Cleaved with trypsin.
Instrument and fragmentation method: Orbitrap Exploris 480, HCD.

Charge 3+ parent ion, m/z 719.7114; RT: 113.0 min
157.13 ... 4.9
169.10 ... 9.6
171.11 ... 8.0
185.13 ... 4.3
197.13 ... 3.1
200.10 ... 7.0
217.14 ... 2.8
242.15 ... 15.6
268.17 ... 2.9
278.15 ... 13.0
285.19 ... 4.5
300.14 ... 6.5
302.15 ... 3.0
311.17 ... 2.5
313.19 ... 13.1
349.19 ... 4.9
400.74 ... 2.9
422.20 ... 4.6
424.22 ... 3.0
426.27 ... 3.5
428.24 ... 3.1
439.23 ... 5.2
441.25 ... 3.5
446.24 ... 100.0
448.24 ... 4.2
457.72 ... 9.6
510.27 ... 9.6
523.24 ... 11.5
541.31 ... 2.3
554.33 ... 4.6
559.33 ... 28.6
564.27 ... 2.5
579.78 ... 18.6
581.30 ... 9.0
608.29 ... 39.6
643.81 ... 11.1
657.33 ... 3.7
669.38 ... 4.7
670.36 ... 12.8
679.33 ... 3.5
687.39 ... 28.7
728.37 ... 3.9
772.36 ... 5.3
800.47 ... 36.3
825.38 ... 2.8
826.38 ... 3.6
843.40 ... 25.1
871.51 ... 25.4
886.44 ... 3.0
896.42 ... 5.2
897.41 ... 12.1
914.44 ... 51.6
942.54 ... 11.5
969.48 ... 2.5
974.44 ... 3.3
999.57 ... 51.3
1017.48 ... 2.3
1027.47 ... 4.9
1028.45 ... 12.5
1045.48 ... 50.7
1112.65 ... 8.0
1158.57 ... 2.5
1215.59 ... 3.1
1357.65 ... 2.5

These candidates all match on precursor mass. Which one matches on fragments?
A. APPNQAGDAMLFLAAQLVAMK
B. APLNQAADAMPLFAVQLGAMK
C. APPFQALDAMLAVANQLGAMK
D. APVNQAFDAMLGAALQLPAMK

Answer: D
The b and y ion matches total 3 for A, 3 for B, 3 for C and 22 for D.

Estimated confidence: 90%
Runners-up: PAVNQAFDAMLGAALQLPAMK (5%)
Ions assigned for the first candidate: 278.15 (y2) | 349.19 (y3) | 446.24 (y4) | 559.33 (y5) | 687.39 (y6) | 800.47 (y7) | 400.74 (y7++) | 871.51 (y8) | 942.54 (y9) | 999.57 (y10) | 1112.65 (y11) | 169.10 (b2) | 268.17 (b3) | 510.27 (b5) | 581.30 (b6) | 728.37 (b7) | 843.40 (b8) | 914.44 (b9) | 1045.48 (b10) | 1158.57 (b11) | 1215.59 (b12) | 1357.65 (b14) | 670.36 (y6-NH3) | 564.27 (b6-NH3) | 825.38 (b8-H2O) | 826.38 (b8-NH3) | 896.42 (b9-H2O) | 897.41 (b9-NH3) | 1027.47 (b10-H2O) | 1028.45 (b10-NH3) | 886.44 (a9) | 1017.48 (a10) | 157.13 (int(AL-CO)) | 171.11 (int(LG)) | 185.13 (int(AL)) | 197.13 (int(PV)) | 200.10 (int(QA)) | 242.15 (int(LQ)) | 300.14 (int(PAM)) | 302.15 (int(MLG)) | 311.17 (int(PVN)) | 313.19 (int(ALQ)) | 426.27 (int(ALQL)) | 439.23 (int(PVNQ)) | 657.33 (int(PVNQAF))